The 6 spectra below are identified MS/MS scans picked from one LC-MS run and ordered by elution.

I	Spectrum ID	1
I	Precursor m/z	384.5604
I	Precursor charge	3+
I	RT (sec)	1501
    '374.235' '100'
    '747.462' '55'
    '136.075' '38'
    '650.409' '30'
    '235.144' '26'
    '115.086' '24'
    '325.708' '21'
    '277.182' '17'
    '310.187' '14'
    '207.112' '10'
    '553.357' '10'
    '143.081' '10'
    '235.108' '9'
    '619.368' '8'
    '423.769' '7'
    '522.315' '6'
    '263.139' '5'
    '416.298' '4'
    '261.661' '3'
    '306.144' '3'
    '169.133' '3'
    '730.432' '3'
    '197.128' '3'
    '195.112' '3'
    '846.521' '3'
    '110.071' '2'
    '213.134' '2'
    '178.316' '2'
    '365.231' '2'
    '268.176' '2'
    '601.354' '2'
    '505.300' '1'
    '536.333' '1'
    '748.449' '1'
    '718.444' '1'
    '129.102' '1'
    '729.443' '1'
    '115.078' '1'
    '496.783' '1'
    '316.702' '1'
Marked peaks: y3+ 416.30 | y4+ 553.36 | y4++ 277.18 | y5+ 650.41 | y5++ 325.71 | y6+ 747.46 | y6++ 374.24 | y7++ 423.77 | y8++ 505.30 | b2+ 143.08 | b3+ 306.14 | y1-H2O+ 129.10 | y4-NH3+ 536.33 | y6-NH3+ 730.43 | y8-NH3++ 496.78 | a2+ 115.09 | internal VP-CO 169.13 | internal PP 195.11 | internal VP 197.13 | internal AY-CO 207.11 | internal AY 235.11 | internal YV-CO 235.14 | internal YV 263.14 | internal PPHLR 601.35 | imm H 110.07 | imm Y 136.08
Best hit: AAYVPPHLRK [99%]
PTMs: none; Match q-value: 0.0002; Precursor neutral mass: 1150.659 Da

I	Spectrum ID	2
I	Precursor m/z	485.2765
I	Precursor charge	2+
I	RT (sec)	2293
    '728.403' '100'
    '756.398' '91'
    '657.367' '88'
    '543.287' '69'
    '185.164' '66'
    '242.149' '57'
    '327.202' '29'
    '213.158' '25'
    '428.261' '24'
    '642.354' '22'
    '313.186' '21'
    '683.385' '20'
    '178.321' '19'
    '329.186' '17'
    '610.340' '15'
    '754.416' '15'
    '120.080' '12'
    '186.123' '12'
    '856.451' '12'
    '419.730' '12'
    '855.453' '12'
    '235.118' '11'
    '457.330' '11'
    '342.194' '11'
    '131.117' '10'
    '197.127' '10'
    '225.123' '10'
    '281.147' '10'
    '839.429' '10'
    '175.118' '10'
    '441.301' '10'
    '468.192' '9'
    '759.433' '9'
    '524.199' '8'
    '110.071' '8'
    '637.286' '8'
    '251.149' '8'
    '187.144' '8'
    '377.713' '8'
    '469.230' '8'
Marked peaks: y1+ 175.12 | y6+ 657.37 | y6++ 329.19 | y7+ 728.40 | b2+ 242.15 | b3+ 313.19 | y5-NH3+ 543.29 | y8-NH3+ 839.43 | y8-H2O++ 419.73 | b2-NH3+ 225.12
Best hit: IQAPSLNAR [95%]
PTMs: none; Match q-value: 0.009; Precursor neutral mass: 968.538 Da

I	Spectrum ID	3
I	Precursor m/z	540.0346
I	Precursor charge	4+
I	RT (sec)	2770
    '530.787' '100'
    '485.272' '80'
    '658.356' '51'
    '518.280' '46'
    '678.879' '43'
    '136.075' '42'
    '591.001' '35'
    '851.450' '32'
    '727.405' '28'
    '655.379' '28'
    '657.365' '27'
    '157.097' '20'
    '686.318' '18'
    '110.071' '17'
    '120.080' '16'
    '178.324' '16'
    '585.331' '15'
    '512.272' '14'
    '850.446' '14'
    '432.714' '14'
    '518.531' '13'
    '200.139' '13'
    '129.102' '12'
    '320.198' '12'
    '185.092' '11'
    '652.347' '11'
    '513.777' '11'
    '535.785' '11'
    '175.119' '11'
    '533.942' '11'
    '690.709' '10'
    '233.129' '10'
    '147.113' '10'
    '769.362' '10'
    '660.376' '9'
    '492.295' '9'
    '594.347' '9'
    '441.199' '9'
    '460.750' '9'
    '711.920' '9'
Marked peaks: y1+ 147.11 | y11++ 655.38 | y12++ 711.92 | y15+++ 591.00 | y17+++ 658.36 | y18+++ 690.71 | y18++++ 518.28 | b2+ 185.09 | y1-H2O+ 129.10 | a2+ 157.10 | parent-NH3++++ 535.79 | imm H 110.07 | imm F 120.08 | y18++++ M+1 518.53
Best hit: SPSDPNHLTIFINSHRPPK [90%]
PTMs: none; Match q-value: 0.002; Precursor neutral mass: 2156.109 Da

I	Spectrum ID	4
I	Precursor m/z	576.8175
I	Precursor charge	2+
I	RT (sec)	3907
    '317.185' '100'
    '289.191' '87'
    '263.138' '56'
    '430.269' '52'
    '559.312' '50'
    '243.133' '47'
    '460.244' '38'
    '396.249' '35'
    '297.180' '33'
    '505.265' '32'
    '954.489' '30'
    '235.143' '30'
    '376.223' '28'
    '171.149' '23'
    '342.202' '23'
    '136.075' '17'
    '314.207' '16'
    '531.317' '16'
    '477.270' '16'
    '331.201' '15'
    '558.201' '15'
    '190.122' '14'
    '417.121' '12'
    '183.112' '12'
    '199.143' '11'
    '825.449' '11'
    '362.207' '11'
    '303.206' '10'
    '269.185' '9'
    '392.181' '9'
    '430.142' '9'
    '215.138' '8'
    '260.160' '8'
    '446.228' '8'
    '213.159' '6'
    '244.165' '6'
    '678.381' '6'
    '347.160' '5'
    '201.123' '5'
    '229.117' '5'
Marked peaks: y2+ 244.17 | y6+ 678.38 | y7+ 825.45 | y8+ 954.49 | b2+ 199.14 | a2+ 171.15 | imm Y 136.08
Best hit: VVEFYSALPK [90%]
PTMs: none; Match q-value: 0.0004; Precursor neutral mass: 1151.620 Da

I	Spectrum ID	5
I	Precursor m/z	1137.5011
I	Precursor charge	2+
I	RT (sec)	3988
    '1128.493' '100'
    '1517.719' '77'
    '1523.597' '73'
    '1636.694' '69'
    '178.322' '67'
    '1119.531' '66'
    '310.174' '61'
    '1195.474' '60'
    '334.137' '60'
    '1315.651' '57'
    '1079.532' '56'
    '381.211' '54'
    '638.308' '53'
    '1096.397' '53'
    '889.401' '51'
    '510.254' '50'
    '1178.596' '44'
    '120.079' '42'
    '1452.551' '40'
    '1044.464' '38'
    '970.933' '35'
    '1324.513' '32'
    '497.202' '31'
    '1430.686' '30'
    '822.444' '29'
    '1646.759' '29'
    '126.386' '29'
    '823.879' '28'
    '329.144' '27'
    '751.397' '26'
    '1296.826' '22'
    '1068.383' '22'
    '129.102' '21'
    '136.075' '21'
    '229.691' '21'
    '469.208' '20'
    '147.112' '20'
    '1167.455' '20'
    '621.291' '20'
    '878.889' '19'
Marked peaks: y1+ 147.11 | y2+ 310.17 | y3+ 381.21 | y4+ 510.25 | y5+ 638.31 | y6+ 751.40 | y7+ 822.44 | y9+ 1079.53 | y10+ 1178.60 | y11+ 1315.65 | y12+ 1430.69 | y13+ 1517.72 | y14+ 1646.76 | y14++ 823.88 | y15++ 889.40 | y16++ 970.93 | y17++ 1044.46 | b3+ 334.14 | b4+ 497.20 | b9+ 1096.40 | b10+ 1195.47 | b11+ 1324.51 | b12+ 1452.55 | b13+ 1523.60 | b14+ 1636.69 | y1-H2O+ 129.10 | y5-NH3+ 621.29 | a4+ 469.21 | parent-H2O++ 1128.49 | internal EQA 329.14 | imm F 120.08 | imm Y 136.08
Best hit: GEFYMESDHVEQAIQEAYK [99%]
PTMs: none; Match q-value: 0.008; Precursor neutral mass: 2272.988 Da

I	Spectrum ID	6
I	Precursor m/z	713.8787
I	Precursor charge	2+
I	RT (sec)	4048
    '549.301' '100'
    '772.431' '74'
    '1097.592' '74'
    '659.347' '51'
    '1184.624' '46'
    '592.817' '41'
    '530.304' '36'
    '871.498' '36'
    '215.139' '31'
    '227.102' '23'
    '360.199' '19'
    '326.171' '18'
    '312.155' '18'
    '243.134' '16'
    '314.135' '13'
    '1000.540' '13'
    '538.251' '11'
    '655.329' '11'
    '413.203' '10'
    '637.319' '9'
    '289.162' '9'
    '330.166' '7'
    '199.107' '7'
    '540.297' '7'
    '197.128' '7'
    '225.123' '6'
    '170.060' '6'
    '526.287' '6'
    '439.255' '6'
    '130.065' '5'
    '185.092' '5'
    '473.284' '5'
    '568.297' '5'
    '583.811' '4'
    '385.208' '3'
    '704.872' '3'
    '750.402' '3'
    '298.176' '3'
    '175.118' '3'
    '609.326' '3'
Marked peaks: y1+ 175.12 | y3+ 289.16 | y4+ 360.20 | y5+ 473.28 | y6+ 530.30 | y7+ 659.35 | y8+ 772.43 | y9+ 871.50 | y10+ 1000.54 | y11+ 1097.59 | y11++ 549.30 | y12+ 1184.62 | y12++ 592.82 | b2+ 243.13 | b3+ 330.17 | b6+ 655.33 | y11-H2O++ 540.30 | y12-H2O++ 583.81 | b2-H2O+ 225.12 | b3-H2O+ 312.16 | b5-H2O+ 538.25 | b6-H2O+ 637.32 | b7-H2O+ 750.40 | a2+ 215.14 | parent-H2O++ 704.87 | internal SP 185.09 | internal PE-CO 199.11 | internal PE 227.10 | internal ISP 298.18 | internal SPE 314.14 | internal PEV 326.17 | internal SPEV 413.20 | internal PEVI 439.26 | internal PEVIE 568.30
Best hit: EISPEVIEGIAGGR [99%]
PTMs: none; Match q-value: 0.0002; Precursor neutral mass: 1425.743 Da

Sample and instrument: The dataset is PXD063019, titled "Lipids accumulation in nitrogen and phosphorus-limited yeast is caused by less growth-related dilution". Organisms in this study: Yarrowia lipolytica and Rhodotorula toruloides. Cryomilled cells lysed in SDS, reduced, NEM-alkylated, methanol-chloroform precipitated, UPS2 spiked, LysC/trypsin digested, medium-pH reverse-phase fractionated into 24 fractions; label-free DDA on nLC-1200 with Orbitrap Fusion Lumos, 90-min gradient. Recorded for this sample: strain: IFO0880; material: cells; method: label-free data-dependent acquisition, Orbitrap Fusion Lumos. Proteins were digested with trypsin. Fragmentation mode: HCD.